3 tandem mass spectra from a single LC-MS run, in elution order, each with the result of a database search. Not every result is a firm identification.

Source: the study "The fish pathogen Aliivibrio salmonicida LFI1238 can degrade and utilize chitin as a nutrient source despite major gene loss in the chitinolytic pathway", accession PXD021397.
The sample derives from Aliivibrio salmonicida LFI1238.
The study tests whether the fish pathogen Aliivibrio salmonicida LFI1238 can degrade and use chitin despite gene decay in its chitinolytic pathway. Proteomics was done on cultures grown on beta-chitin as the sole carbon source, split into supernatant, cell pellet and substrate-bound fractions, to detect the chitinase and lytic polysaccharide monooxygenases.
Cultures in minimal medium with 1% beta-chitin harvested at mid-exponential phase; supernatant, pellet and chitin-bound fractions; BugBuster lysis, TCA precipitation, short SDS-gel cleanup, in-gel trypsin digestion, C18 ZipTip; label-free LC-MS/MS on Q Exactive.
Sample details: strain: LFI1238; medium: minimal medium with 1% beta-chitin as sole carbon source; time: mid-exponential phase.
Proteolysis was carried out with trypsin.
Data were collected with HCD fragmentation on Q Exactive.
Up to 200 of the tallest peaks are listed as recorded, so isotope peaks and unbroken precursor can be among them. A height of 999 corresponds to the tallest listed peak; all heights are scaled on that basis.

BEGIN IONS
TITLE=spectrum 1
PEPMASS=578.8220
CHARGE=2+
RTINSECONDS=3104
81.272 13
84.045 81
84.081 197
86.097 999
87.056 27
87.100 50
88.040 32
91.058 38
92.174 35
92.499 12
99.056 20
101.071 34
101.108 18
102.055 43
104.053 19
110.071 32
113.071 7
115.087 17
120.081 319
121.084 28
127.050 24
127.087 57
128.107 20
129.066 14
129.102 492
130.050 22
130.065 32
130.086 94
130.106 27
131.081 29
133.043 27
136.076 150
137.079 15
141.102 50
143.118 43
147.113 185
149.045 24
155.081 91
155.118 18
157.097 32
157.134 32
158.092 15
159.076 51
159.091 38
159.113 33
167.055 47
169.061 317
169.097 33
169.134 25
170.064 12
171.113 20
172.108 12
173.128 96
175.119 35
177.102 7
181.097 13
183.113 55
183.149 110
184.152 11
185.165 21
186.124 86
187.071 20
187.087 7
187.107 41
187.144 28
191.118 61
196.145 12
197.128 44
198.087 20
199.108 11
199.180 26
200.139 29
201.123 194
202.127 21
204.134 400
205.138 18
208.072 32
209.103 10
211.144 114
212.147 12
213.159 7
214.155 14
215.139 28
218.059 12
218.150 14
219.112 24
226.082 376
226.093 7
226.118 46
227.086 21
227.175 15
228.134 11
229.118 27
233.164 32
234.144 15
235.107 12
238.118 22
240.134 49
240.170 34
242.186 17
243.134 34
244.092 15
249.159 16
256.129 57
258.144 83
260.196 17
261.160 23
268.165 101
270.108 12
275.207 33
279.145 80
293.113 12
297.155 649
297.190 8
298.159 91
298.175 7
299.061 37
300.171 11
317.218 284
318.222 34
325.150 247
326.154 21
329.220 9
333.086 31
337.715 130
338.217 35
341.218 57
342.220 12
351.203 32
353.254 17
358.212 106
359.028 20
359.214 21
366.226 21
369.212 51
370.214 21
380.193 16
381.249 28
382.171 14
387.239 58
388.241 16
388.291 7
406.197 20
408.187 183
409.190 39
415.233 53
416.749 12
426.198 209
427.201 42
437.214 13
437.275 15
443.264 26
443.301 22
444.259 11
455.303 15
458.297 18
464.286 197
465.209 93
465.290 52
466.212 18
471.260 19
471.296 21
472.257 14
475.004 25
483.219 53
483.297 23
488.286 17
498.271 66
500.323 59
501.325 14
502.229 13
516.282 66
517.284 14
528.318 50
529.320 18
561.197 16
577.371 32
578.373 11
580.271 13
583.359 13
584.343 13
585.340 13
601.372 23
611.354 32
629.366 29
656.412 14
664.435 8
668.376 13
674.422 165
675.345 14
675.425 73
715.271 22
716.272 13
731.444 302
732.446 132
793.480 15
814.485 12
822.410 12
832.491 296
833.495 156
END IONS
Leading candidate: AN[-17.0265]GVTGPLFLGK - more likely than not
Peak identities: 84.081 K-NH3 immonium, 86.097 L/I immonium, 87.100 L/I immonium 13C, 101.108 K immonium, 120.081 F immonium, 121.084 F immonium 13C, 127.087 int. GP-CO, 129.102 y1-H2O+, 130.086 y1-NH3+, 131.081 int. TG-CO, 143.118 int. LG-CO, 147.113 y1+, 155.081 int. GP, 157.097 int. GV, 159.076 int. TG, 169.061 b2+, 170.064 b2+ 13C, 171.113 int. LG, 173.128 int. VT-CO, 183.113 int. VT-H2O, 183.149 int. PL-CO, 184.152 int. PL-CO 13C, 186.124 y2-H2O+, 187.107 y2-NH3+, 198.087 a3+, 201.123 int. VT, 202.127 int. VT 13C, 204.134 y2+, 205.138 y2+ 13C, 208.072 b3-H2O+, 211.144 int. PL, 212.147 int. PL 13C, 226.082 b3+, 227.086 b3+ 13C, 233.164 int. LF-CO, 238.118 int. TGP-H2O, 240.134 int. GVT-H2O, 256.129 int. TGP, 258.144 int. GVT, 261.160 int. LF, 268.165 int. GPL, 297.155 a4+, 298.159 a4+ 13C, 317.218 y3+, 318.222 y3+ 13C, 325.150 b4+, 326.154 b4+ 13C, 337.715 y6++, 338.217 y6++ 13C, 358.212 int. PLF, 359.214 int. PLF 13C, 366.226 y7++, 369.212 int. TGPL, 370.214 int. TGPL 13C, 408.187 b5-H2O+, 409.190 b5-H2O+ 13C, 415.233 int. GPLF, 416.749 y8++, 426.198 b5+, 427.201 b5+ 13C, 464.286 y4+, 465.209 b6-H2O+, 465.290 y4+ 13C, 466.212 b6-H2O+ 13C, 471.296 int. PLFL, 483.219 b6+, 528.318 int. PLFLG, 529.320 int. PLFLG 13C, 674.422 y6+, 675.345 b8-H2O+, 675.425 y6+ 13C, 731.444 y7+, 732.446 y7+ 13C, 814.485 y8-H2O+, 822.410 b9-H2O+, 832.491 y8+, 833.495 y8+ 13C

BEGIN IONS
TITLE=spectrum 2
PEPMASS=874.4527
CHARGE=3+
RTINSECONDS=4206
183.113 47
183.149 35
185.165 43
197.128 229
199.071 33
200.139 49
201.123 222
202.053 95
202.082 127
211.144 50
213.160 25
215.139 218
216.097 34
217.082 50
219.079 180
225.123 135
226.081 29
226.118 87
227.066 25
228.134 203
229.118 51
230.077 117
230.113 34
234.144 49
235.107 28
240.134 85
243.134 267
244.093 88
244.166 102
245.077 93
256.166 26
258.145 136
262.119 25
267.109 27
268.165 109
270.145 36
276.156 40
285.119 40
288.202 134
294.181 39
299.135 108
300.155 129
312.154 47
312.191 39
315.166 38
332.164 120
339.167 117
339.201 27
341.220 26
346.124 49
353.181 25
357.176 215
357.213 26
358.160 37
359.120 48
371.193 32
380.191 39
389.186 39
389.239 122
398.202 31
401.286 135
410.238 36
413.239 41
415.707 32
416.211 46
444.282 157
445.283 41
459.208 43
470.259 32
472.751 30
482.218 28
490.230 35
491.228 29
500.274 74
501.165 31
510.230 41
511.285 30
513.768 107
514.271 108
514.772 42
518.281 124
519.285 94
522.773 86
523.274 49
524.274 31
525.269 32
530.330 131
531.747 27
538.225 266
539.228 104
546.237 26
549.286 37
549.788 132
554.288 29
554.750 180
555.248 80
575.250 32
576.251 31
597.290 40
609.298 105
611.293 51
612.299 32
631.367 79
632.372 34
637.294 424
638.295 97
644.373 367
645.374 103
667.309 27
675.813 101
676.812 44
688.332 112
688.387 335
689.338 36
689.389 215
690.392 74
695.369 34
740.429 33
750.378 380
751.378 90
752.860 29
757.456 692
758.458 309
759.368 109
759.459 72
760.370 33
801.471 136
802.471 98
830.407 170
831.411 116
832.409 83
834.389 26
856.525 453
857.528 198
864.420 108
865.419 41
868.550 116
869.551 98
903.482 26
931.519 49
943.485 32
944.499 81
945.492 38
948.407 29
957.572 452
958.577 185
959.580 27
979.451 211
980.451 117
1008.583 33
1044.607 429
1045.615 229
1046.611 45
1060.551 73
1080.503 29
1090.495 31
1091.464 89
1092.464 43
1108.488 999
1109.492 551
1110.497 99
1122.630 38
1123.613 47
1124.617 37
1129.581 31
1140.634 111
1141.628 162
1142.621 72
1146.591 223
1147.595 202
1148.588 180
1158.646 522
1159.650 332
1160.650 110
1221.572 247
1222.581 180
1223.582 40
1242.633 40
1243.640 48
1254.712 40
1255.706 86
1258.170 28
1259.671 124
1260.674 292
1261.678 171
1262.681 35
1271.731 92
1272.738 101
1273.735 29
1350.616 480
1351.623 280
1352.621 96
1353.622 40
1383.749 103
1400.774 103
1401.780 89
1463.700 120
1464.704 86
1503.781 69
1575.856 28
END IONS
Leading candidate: DIDH[+57.0215]VINDEIELNSTVLNELIR - more likely than not; or DID[+57.0215]HVINDEIELNSTVLNELIR - less likely
The peaks do not settle the modification site.
Peak identities, taking the likeliest candidate: 185.165 int. VI-CO, 200.139 int. IN-CO, 201.123 a2+, 202.082 int. NS, 213.160 int. VI, 215.139 int. EI-CO, 216.097 int. NE-CO, 217.082 int. DE-CO, 225.123 int. EI-H2O, 226.081 int. NE-H2O, 227.066 int. DE-H2O, 228.134 int. IN, 229.118 b2+, 230.077 int. ND, 243.134 int. EI, 244.093 int. NE, 245.077 int. DE, 288.202 y2+, 315.166 int. LNS, 339.167 int. ELN-H2O, 357.176 int. ELN, 358.160 int. DEI, 359.120 int. NDE, 401.286 y3+, 416.211 int. LNST, 470.259 int. IELN, 490.230 b8++, 510.230 a4+, 530.330 y4+, 538.225 b4+, 539.228 b4+ 13C, 546.237 b9-NH3++, 554.750 b9++, 555.248 b9++ 13C, 609.298 a5+, 611.293 b10++, 637.294 b5+, 638.295 b5+ 13C, 644.373 y5+, 645.374 y5+ 13C, 675.813 b11++, 740.429 y6-NH3+, 750.378 b6+, 751.378 b6+ 13C, 757.456 y6+, 758.458 y6+ 13C, 759.459 y6+ 13C2, 856.525 y7+, 857.528 y7+ 13C, 864.420 b7+, 865.419 b7+ 13C, 957.572 y8+, 958.577 y8+ 13C, 959.580 y8+ 13C2, 979.451 b8+, 980.451 b8+ 13C, 1044.607 y9+, 1045.615 y9+ 13C, 1046.611 y9+ 13C2, 1091.464 b9-NH3+, 1092.464 b9-NH3+ 13C, 1108.488 b9+, 1109.492 b9+ 13C, 1110.497 b9+ 13C2, 1140.634 y10-H2O+, 1141.628 y10-NH3+, 1142.621 y10-NH3+ 13C, 1158.646 y10+, 1159.650 y10+ 13C, 1160.650 y10+ 13C2, 1221.572 b10+, 1222.581 b10+ 13C, 1223.582 b10+ 13C2, 1254.712 y11-NH3+, 1271.731 y11+, 1272.738 y11+ 13C, 1273.735 y11+ 13C2, 1350.616 b11+, 1351.623 b11+ 13C, 1352.621 b11+ 13C2, 1353.622 b11+ 13C3, 1383.749 y12-NH3+, 1400.774 y12+, 1401.780 y12+ 13C, 1463.700 b12+, 1464.704 b12+ 13C

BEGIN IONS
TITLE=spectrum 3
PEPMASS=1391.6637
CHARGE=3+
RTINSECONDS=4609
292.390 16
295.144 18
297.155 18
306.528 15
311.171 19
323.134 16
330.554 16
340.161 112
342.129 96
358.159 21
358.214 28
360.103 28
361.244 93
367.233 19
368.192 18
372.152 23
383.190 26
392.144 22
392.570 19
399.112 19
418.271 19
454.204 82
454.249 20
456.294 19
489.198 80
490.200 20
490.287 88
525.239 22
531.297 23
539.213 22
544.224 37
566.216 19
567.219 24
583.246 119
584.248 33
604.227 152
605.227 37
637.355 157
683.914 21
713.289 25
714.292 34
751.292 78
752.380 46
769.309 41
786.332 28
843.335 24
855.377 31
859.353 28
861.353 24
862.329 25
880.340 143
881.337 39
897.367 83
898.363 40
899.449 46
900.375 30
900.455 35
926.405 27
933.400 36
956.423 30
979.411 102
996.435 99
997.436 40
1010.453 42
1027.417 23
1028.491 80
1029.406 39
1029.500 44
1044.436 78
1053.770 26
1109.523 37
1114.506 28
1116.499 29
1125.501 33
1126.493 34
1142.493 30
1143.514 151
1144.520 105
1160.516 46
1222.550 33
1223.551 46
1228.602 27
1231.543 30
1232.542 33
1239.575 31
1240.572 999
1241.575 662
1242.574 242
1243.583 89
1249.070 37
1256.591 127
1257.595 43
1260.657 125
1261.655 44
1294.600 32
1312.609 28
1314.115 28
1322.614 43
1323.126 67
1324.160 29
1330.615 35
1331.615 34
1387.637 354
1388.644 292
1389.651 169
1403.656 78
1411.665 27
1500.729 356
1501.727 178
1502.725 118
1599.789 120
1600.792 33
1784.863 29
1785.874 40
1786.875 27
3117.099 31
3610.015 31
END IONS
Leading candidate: WTTGLEDDELAVVVFPNQN[+0.9840]EEGQVLFPDEFDFELTK with an M+1 precursor - about even; or WTTGLEDDELAVVVFPN[+0.9840]QNEEGQVLFPDEFDFELTK with an M+1 precursor - less likely; or WTTGLEDDELAVVVFPNQ[+0.9840]NEEGQVLFPDEFDFELTK with an M+1 precursor - less likely
Peak identities, taking the likeliest candidate: 340.161 int. PNQ, 342.129 int. PDE, 358.159 int. LED, 358.214 int. LFP, 360.103 int. EDD, 361.244 y3+, 392.144 int. DEF, 489.198 int. FPDE, 490.200 int. FPDE 13C, 490.287 y4+, 539.213 int. EFDF, 604.227 int. PDEFD, 605.227 int. PDEFD 13C, 637.355 y5+, 751.292 int. PDEFDF, 752.380 y6+, 899.449 y7+, 900.375 b8-H2O+, 900.455 y7+ 13C, 1028.491 y8+, 1029.406 b9-H2O+, 1029.500 y8+ 13C, 1125.501 y9-H2O+, 1126.493 y9-NH3+, 1142.493 b10-H2O+, 1143.514 y9+, 1144.520 y9+ 13C, 1160.516 b10+, 1222.550 y10-H2O+, 1223.551 y10-NH3+, 1231.543 b11+, 1232.542 b11+ 13C, 1240.572 y10+, 1241.575 y10+ 13C, 1242.574 y10+ 13C2, 1243.583 y10+ 13C3, 1249.070 y21++, 1312.609 b12-H2O+, 1322.614 y22++, 1323.126 y22++ 13C, 1330.615 b12+, 1331.615 b12+ 13C, 1387.637 y11+, 1388.644 y11+ 13C, 1389.651 y11+ 13C2, 1411.665 b13-H2O+, 1500.729 y12+, 1501.727 y12+ 13C, 1502.725 y12+ 13C2, 1599.789 y13+, 1600.792 y13+ 13C, 1784.863 y15+, 1785.874 y15+ 13C, 1786.875 y15+ 13C2